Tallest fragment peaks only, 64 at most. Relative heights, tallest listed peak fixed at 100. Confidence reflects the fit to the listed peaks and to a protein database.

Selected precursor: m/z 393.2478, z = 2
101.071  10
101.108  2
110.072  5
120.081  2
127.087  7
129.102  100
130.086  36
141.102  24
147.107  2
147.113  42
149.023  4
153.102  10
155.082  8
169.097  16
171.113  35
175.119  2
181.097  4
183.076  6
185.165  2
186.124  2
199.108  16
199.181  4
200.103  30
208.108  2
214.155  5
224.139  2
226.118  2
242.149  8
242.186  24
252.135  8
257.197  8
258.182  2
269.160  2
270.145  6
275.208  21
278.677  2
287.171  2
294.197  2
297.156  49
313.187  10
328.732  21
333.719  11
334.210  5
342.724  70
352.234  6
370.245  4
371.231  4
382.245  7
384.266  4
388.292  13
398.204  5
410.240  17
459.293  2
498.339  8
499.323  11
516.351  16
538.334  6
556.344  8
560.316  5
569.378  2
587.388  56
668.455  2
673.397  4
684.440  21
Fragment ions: 101.07 immonium Q, 101.11 immonium K, 129.10 y1-H2O, 130.09 y1-NH3, 141.10 int. PA-CO, 147.11 y1, 169.10 int. PA, 171.11 a2, 181.10 b2-H2O, 199.11 b2, 200.10 int. AQ, 242.15 a3, 242.19 int. LK, 252.14 b3-H2O, 257.20 y2-H2O, 258.18 y2-NH3, 270.15 b3, 275.21 y2, 294.20 y5²⁺, 297.16 int. PAQ, 313.19 int. AQL, 334.21 y6-NH3²⁺, 342.72 y6²⁺, 370.25 int. QLK, 388.29 y3, 398.20 b4, 410.24 int. PAQL, 498.34 y4-H2O, 499.32 y4-NH3, 516.35 y4, 538.33 int. PAQLK, 587.39 y5, 684.44 y6
Possible identities:
* TPAQLKK (confidence 99%)
Formula: C35H64N10O10; Error: +0.5 ppm; Backbone bonds with an ion: 6 of 6; Protein: Valine--tRNA ligase (Vars1, Q9Z1Q9); Location: 230-236; Order not fixed by the main ion series: none

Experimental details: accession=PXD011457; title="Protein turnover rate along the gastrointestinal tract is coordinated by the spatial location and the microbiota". The origin of the sample is Mus musculus. Conditions of this sample: fraction: SAX fraction pH 11. The peptides result from digestion with trypsin. The experiment used HCD for fragmentation.